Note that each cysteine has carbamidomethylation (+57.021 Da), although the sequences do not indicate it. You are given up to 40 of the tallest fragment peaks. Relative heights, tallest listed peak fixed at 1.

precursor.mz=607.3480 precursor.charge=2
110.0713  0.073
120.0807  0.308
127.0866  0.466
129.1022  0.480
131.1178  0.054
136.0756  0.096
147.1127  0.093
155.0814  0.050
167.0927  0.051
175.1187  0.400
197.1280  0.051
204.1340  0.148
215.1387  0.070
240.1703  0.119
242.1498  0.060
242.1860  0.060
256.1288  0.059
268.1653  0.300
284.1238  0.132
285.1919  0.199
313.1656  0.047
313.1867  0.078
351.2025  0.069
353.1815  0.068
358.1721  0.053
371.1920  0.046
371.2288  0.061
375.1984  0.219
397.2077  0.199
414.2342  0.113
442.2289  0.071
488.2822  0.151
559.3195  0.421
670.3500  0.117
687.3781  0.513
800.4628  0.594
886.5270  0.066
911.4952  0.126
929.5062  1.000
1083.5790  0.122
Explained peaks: {"y1": 175.1187, "y3": 375.1984, "y4": 488.2822, "y5": 559.3195, "y6": 687.3781, "y7": 800.4628, "y8": 929.5062, "b2": 285.1919, "b3": 414.2342, "y3-NH3": 358.1721, "y6-NH3": 670.3500, "y8-H2O": 911.4952, "b2-NH3": 268.1653, "b3-NH3": 397.2077, "a1": 129.1022, "LQ internal": 242.1498, "LQA internal": 313.1867, "ELQ-H2O internal": 353.1815, "ELQ internal": 371.1920, "KEL internal": 371.2288, "ELQA internal": 442.2289}
Call: (carb)-LKELQAIAER [near certain, 98%]
Modifications: carbamylation on the N-terminus; Elemental formula: C52H92N16O17; Monoisotopic mass: 1212.6826 Da; Cleavages seen: 7 of 9; Taxon: Homo sapiens; Precursor neutral mass: 1212.681 Da; Order not fixed by the main ion series: L1-K2, A8-E9

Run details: The analysed material came from Homo sapiens. Recorded for this sample: clinical group: histologically normal; time: adult; material: CD4+ T cells; extract: SDS-PAGE gel protein fractionation; method: gel fractionation, LTQ Orbitrap Velos; fraction: 14. enzyme=trypsin. Precursors were fragmented using HCD.